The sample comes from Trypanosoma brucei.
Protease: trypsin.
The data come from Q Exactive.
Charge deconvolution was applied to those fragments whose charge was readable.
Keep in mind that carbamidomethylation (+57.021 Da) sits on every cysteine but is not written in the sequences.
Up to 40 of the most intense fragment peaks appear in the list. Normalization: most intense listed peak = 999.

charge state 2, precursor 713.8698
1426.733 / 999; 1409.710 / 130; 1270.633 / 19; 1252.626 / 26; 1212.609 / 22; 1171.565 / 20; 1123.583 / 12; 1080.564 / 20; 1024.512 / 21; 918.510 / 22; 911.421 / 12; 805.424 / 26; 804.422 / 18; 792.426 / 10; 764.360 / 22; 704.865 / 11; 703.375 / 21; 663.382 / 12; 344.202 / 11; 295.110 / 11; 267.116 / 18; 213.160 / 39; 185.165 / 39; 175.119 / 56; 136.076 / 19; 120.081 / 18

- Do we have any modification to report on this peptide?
  No, nothing to report.

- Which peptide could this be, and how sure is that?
  RVSYEEFLVER
Confidence: near certain

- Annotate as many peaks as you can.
  Imm-F 120.081
Imm-Y 136.076
y1 175.119
y5 663.382
p-H2O++ 704.865
b6 764.360
y6 792.426
b7 911.421
b8 1024.512
b9 1123.583
y9 1171.565
b10 1252.626
y10 1270.633
p 1426.733

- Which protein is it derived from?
  Uncharacterized protein (Tb09.160.2130, Q38FI0), residues 204 to 214.

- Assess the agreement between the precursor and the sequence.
  Since the calculated m/z is 713.8699, the error works out to -0.1 ppm.